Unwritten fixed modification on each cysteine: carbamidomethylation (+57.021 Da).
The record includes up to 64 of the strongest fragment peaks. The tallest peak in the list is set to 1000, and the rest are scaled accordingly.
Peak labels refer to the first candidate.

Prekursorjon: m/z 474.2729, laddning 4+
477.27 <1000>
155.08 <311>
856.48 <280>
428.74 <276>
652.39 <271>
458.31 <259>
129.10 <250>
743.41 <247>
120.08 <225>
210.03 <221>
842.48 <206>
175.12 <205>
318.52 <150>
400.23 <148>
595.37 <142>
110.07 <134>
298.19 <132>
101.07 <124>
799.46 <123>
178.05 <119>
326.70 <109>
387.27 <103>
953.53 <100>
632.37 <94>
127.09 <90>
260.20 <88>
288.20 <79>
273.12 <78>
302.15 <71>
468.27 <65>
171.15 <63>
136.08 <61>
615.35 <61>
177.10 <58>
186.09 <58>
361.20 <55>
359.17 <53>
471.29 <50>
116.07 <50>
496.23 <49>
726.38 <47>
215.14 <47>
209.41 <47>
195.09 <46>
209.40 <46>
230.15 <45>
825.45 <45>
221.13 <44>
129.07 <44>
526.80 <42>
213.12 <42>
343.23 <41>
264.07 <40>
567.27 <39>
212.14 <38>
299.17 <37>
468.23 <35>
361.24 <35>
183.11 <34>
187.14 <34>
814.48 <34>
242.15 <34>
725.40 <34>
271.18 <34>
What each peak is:
175.12  y1 +R
288.20  y2 +L
387.27  y3 +V
458.31  y4 +A
595.37  y5 +H
298.19  y5^2
652.39  y6 +G
326.70  y6^2
799.46  y7 +F
400.23  y7^2
856.48  y8 +G
428.74  y8^2
953.53  y9 +P
477.27  y9^2
318.52  y9^3
526.80  y10^2 +V
230.15  b2 +KT
343.23  b3 +L
471.29  b4 +Q
615.35  b6 +SG
743.41  b7 +Q
842.48  b8 +V
271.18  y2-NH3
212.14  b2-H2O
213.12  b2-NH3
299.17  b6-H2O^2
725.40  b7-H2O
726.38  b7-NH3
825.45  b8-NH3
814.48  a8
127.09  internal-PG-CO
155.08  internal-PG
186.09  internal-GQ
187.14  internal-TL-CO
195.09  internal-GH
215.14  internal-TL
242.15  internal-LQ
273.12  internal-QSG
302.15  internal-PGF
359.17  internal-PGFG
496.23  internal-PGFGH
567.27  internal-PGFGHA
101.07  imm Q
110.07  imm H
120.08  imm F
Leading candidate: KTLQSGQVVPGFGHAVLR
Reliability: confident, 99%
Mods: none
Molecular formula: C85H140N26O23
Error: +2.1 ppm
Backbone bonds with an ion: 15 of 17
Stretches of unproven order: K1-T2, S5-G6

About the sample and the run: Species: Macrostomum lignano. Digest: Lys-N. Instrument: Q Exactive, HCD.